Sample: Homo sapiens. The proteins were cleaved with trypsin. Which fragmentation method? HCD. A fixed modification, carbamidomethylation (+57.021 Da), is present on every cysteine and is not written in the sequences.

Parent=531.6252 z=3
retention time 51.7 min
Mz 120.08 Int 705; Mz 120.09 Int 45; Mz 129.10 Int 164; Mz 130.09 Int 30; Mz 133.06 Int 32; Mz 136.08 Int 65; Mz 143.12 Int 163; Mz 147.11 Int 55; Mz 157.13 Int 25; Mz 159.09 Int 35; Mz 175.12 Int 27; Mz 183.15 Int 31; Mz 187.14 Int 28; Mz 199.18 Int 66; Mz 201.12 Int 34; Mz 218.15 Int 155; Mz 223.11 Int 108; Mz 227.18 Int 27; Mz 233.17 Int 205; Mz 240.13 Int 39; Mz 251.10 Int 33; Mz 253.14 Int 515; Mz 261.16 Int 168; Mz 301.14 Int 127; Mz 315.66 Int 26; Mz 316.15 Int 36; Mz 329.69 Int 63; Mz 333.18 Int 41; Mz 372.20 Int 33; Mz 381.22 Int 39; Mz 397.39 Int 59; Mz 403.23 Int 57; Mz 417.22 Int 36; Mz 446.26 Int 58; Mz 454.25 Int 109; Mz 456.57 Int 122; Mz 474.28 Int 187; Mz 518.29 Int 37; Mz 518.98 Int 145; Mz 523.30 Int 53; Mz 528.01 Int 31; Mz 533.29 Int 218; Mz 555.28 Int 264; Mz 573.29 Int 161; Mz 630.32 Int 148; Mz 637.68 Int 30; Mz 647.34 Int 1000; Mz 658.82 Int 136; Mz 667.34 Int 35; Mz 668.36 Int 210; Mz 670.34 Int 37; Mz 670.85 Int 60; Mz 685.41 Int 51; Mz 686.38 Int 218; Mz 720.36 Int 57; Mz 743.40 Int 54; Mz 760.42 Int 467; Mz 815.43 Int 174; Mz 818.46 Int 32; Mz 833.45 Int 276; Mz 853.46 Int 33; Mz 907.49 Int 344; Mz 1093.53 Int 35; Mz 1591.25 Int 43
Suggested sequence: EKN[Deamidated]SILFLNSLDAK 0.99
Chemical formula: C71H117N17O24; Monoisotopic mass: 1591.8457 Da; Order not shown by the fragments: E1-K2, N3-I5
Ion assignments: 147.11 = y(1); 218.15 = y(2); 333.18 = y(3); 446.26 = y(4); 533.29 = y(5); 647.34 = y(6); 760.42 = y(7); 907.49 = y(8); 454.25 = y(8) 2+; 668.36 = y(12) 2+; 573.29 = b(5); 686.38 = b(6); 833.45 = b(7); 417.22 = b(7) 2+; 129.10 = y(1)-H2O; 130.09 = y(1)-NH3; 201.12 = y(2)-NH3; 316.15 = y(3)-NH3; 630.32 = y(6)-NH3; 315.66 = y(6)-NH3 2+; 743.40 = y(7)-NH3; 372.20 = y(7)-NH3 2+; 240.13 = b(2)-H2O; 555.28 = b(5)-H2O; 815.43 = b(7)-H2O; 199.18 = int. IL-CO; 227.18 = int. IL; 233.17 = int. LF-CO; 261.16 = int. LF; 120.08 = imm. F